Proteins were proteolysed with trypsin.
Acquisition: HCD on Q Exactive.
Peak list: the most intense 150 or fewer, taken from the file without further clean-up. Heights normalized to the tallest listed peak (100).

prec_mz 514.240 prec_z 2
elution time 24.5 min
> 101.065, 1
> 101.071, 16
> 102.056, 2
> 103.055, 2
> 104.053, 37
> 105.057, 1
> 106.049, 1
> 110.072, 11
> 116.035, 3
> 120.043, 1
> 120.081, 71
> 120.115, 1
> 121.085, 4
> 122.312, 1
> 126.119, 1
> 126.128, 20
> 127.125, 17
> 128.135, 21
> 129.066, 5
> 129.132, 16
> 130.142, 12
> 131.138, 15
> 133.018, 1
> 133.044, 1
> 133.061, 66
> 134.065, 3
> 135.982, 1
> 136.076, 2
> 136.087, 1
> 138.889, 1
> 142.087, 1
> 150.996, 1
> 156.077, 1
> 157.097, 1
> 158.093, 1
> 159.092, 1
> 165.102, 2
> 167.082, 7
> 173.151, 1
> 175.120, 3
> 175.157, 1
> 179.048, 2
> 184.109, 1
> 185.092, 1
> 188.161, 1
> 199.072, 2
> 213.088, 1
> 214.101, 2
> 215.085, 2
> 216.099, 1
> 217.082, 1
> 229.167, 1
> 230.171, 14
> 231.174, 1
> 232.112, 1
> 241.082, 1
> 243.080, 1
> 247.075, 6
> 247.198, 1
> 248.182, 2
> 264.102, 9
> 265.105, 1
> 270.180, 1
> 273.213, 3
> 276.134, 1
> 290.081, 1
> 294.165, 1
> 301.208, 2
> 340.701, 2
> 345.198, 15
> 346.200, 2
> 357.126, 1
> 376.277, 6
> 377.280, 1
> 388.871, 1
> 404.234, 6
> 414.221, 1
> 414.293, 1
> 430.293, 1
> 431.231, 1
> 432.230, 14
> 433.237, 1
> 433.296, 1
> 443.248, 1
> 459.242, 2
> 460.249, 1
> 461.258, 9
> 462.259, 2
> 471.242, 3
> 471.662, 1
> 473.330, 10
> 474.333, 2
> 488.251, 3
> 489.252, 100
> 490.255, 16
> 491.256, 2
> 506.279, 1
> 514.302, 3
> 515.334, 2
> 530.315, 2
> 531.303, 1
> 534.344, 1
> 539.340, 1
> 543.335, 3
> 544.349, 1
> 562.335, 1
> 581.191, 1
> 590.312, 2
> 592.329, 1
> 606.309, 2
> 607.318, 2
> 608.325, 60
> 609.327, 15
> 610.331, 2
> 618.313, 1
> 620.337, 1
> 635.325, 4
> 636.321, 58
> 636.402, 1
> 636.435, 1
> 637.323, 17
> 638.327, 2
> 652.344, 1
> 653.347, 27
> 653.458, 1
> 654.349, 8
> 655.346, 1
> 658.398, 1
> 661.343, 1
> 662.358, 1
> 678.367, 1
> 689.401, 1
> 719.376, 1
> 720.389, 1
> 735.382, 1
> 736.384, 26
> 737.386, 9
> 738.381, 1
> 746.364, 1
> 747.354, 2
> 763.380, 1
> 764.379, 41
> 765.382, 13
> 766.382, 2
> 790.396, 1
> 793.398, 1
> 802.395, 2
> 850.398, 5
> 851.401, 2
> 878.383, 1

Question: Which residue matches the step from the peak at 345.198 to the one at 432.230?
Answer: Observed difference: 87.032. Matching residue: serine (S). Residue mass: 87.032.

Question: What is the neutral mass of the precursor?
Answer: Neutral mass = 2 × (m/z − 1.00728) = 1026.465 Da.

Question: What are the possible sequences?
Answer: [TMT6plex]-DSGFQMN
ID confidence: 99%

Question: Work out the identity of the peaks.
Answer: b3 489.252, imm(F) 120.081, y1 133.061, a4 608.325, b4 636.321, b5 764.379, imm(M) 104.053, a5 736.384, reporter 128.135, reporter 126.128, b4 iso1 637.323, reporter 127.125, b3 iso1 490.255, imm(Q) 101.071, reporter 129.132, a4 iso1 609.327, reporter 131.138, b1 345.198, cleaved tag 230.171, b2 432.230, b5 iso1 765.382, reporter 130.142, a5 iso1 737.386, a3 461.258, y2 264.102, a2 404.234, y2-NH3 247.075, imm(F) iso1 121.085, y1 iso1 134.065, y1-NH3 116.035, b3-H2O 471.242, b5-NH3 747.354, b4 iso2 638.327, b5 iso2 766.382, b1 iso1 346.200, a4 iso2 610.331, a3 iso1 462.259, b3 iso2 491.256, b4-H2O 618.313, b2-H2O 414.221, b2 iso1 433.237, b5-H2O 746.364, internal FQ 276.134, reporter 126.119, imm(M) iso1 105.057, cleaved tag iso1 231.174, y2 iso1 265.105

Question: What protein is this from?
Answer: Serotransferrin (TF, P02787), residues 123 to 129.

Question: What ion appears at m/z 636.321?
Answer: Assignment for m/z 636.321: b4, i.e. the first 4 residues (DSGF), charge 1+.